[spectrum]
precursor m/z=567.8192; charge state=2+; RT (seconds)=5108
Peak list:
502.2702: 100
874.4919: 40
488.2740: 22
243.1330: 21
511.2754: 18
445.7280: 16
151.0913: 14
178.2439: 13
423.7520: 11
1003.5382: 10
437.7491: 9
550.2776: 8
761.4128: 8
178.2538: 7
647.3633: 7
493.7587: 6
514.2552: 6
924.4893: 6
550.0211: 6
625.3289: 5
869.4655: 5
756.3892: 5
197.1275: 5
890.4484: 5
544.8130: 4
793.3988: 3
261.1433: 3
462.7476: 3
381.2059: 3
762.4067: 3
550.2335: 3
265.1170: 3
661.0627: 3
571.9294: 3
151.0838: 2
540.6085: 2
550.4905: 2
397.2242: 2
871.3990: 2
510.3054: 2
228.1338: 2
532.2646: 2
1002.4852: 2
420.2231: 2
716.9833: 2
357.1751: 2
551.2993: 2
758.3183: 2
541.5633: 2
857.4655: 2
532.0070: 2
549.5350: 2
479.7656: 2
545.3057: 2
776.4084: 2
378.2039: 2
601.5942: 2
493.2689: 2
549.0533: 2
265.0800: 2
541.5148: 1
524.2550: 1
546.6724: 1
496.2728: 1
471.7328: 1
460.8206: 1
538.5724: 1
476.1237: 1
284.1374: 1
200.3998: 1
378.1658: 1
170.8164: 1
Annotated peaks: 261.14 y2, 488.27 y4, 625.33 y5, 924.49 y7, 462.75 y7++, 511.28 y8++, 397.22 b3, 510.31 b4, 647.36 b5, 761.41 b6, 381.21 b6++, 874.49 b7, 437.75 b7++, 1003.54 b8, 502.27 b8++, 243.13 y2-H2O, 857.47 b7-NH3, 493.27 b8-H2O++, 493.76 b8-NH3++, 228.13 internal NI, 284.14 internal PW, 357.18 internal NIE
Potential peptides:
  LPWLHNIEL (prob. 99%)
Protein match: Protein furry homolog (FRY, Q5TBA9)
Residues: 1361-1369
Neutral mass: 1133.624 Da

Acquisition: The sample comes from Homo sapiens. Protease digestion: not performed. The experiment used CID for fragmentation.